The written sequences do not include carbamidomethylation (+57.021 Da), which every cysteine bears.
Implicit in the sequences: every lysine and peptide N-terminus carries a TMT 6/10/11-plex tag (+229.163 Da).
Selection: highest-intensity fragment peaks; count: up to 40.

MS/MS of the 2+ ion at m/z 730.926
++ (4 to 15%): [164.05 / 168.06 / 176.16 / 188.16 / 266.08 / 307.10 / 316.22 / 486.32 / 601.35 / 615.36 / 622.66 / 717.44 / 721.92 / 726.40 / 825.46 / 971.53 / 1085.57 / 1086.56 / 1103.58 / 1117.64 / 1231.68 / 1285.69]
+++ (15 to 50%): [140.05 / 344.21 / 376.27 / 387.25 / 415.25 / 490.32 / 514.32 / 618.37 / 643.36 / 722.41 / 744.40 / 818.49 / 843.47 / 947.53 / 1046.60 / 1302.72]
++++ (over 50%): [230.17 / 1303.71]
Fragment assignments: tag ion at 230.17; a1 at 316.22; b1 at 344.21; y1 at 376.27; a2 at 387.25; b2 at 415.25; a3 at 486.32; y2 at 490.32; b3 at 514.32; y3-NH3 at 601.35; a4 at 615.36; y3 at 618.37; b4 at 643.36; y4 at 717.44; precursor-H2O++ at 721.92; precursor-NH3++ at 722.41; b5-H2O at 726.40; b5 at 744.40; y5 at 818.49; b6-H2O at 825.46; b6 at 843.47; y6 at 947.53; b7 at 971.53; y7 at 1046.60; b8 at 1085.57; y8 at 1117.64
Candidates, best first:
1. NAVETVQNK: 0.99
Mods: only the fixed ones
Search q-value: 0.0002
Source protein: DOCKER domain-containing protein (NEMVEDRAFT_v1g121471, A7SKA6)
Species: Nematostella vectensis
Precursor neutral mass: 1459.837 Da
Order not shown by the fragments: none

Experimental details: This sample is of Nematostella vectensis origin. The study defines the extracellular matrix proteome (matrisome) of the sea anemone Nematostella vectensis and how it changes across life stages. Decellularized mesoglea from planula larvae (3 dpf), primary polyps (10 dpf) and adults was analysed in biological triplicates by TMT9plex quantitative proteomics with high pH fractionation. Sample conditions: material: decellularized mesoglea (extracellular matrix). Digested with trypsin. Instrument used: Q Exactive.